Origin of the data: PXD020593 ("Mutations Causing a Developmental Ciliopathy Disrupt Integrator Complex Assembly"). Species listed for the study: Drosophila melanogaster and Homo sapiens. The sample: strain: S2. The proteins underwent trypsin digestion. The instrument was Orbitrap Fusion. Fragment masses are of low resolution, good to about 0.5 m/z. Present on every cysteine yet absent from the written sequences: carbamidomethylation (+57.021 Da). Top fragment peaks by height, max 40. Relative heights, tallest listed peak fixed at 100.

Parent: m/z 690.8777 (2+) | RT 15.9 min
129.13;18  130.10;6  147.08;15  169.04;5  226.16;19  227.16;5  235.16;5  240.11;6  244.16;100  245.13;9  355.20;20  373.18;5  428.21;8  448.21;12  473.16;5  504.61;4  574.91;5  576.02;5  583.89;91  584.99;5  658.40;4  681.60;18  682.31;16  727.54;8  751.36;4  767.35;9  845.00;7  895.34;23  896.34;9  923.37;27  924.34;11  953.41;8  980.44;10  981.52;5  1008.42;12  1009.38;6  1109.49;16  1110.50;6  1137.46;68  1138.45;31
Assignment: DKEQPPVGAVVNK (prob. 0.90)
Modified residues: none
Theoretical neutral mass: 1379.7409 Da
Error: -0.0 ppm
Share of listed intensity explained: 50%
Bonds covered: 3 of 12
Precursor neutral mass: 1379.741 Da
Fragment annotation:
| m/z | ion |
|---|---|
| 129.13 | y1-H2O |
| 147.08 | y1 |
| 226.16 | b2-H2O |
| 244.16 | b2 |
| 355.20 | b3-H2O |
| 373.18 | b3 |
| 473.16 | a4 |
| 504.61 | y10 2+ |
| 681.60 | prec-H2O 2+ |
| 1008.42 | y10 |
| 1009.38 | y10 isotope |
| 1137.46 | y11 |
| 1138.45 | y11 isotope |